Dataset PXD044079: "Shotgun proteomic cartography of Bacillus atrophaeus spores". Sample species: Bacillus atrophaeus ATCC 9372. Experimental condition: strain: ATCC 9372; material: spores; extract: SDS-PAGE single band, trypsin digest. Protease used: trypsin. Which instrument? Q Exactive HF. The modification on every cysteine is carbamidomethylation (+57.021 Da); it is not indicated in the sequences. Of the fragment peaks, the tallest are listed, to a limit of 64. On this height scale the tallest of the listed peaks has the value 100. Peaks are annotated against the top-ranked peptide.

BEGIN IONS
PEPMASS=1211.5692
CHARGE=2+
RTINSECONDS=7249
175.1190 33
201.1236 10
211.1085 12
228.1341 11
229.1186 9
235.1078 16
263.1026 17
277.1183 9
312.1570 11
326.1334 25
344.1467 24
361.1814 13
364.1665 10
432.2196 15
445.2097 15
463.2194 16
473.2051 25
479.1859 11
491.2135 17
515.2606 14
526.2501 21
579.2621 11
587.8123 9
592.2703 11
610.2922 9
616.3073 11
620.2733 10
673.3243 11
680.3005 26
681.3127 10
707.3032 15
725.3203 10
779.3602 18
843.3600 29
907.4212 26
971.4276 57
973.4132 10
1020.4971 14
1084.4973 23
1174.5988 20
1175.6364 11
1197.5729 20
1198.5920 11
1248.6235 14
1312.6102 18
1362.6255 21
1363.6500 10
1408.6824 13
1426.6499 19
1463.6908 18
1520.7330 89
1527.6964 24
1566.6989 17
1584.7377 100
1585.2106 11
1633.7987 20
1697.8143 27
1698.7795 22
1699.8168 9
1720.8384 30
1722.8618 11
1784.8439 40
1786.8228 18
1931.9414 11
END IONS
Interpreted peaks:
- y(1), 175.12
- y(3), 361.18
- y(4), 432.22
- y(5), 579.26
- y(6), 680.30
- y(7), 843.36
- y(8), 971.43
- y(9), 1084.50
- y(10), 1197.57
- y(11), 1312.61
- y(12), 1426.65
- y(13), 1527.70
- y(14), 1584.74
- y(15), 1697.81
- y(16), 1784.84
- y(17), 1931.94
- b(2), 229.12
- b(3), 344.15
- b(4), 491.21
- b(6), 725.32
- y(5)-CH4SO, 515.26
- y(6)-CH4SO, 616.31
- y(8)-CH4SO, 907.42
- y(11)-CH4SO, 1248.62
- y(14)-CH4SO, 1520.73
- y(14)-H2O, 1566.70
- y(16)-CH4SO, 1720.84
- b(2)-H2O, 211.11
- b(3)-H2O, 326.13
- b(4)-H2O, 473.21
- b(5)-H2O, 620.27
- b(6)-H2O, 707.30
- a(2), 201.12
- a(4), 463.22
- internal FS, 235.11
- internal DF, 263.10
First choice: EVDFFSIGTNDLIQYTM[+15.9949]AADR (0.99)
Chemical formula: C106H160N26O37S | Monoisotopic mass: 2421.1158 Da | Error: +3.3 ppm | Matched intensity: 70% | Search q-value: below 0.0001 | Residues the ladder does not order: E1-V2, A19-D20